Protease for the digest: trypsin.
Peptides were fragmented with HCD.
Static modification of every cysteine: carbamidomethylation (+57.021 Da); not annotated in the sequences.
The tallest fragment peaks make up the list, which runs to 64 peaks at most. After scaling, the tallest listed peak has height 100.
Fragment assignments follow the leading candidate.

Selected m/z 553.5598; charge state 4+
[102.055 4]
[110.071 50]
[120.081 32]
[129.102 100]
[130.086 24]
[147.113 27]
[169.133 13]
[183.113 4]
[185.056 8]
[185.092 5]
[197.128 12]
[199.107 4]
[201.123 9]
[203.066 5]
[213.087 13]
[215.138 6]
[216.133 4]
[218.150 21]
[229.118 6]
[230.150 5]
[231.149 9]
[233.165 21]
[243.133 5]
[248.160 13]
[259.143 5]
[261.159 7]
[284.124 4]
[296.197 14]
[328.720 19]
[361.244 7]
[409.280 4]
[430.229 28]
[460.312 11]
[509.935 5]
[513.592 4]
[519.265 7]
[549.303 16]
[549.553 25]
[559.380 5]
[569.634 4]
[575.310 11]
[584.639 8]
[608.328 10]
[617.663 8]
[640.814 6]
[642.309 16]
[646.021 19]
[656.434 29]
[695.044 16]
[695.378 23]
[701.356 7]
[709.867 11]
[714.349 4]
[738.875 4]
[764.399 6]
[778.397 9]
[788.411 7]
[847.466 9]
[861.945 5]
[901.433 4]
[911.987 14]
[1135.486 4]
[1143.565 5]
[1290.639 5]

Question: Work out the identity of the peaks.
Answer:
imm. E: 102.055
imm. H: 110.071
imm. F: 120.081
y1-18: 129.102
y1-17: 130.086
y1: 147.113
int. PV-28: 169.133
int. PV: 197.128
int. LT: 215.138
y2-18: 230.150
int. FL-28: 233.165
int. LE: 243.133
y2: 248.160
b2-17: 259.143
int. FL: 261.159
int. PVV: 296.197
y6^2: 328.720
y3: 361.244
int. PVVL: 409.280
y4: 460.312
b13^3: 519.265
prec-17^4: 549.303
prec-17^4 13C: 549.553
y5: 559.380
b15^3: 584.639
y16^3: 608.328
b16^3: 617.663
y17^3: 646.021
y6: 656.434
y18^3: 695.044
y18^3 13C: 695.378
b6-17: 701.356
b12^2: 709.867
b13^2: 778.397
y15^2: 847.466
y16^2: 911.987

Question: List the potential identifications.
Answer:
  KFLEEATRVSQEHPVVLTK: high

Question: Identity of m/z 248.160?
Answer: Peak at m/z 248.160, assigned y2: the last 2 residues (TK), charge 1+.

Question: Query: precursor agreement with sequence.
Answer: Theoretical m/z = 553.5588, thus error = +1.9 ppm.

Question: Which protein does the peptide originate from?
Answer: Carbamoyl-phosphate synthase [ammonia], mitochondrial (CPS1, P31327), residues 1150 to 1168.

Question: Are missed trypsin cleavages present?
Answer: 2; cleavage was missed after K1 and R8.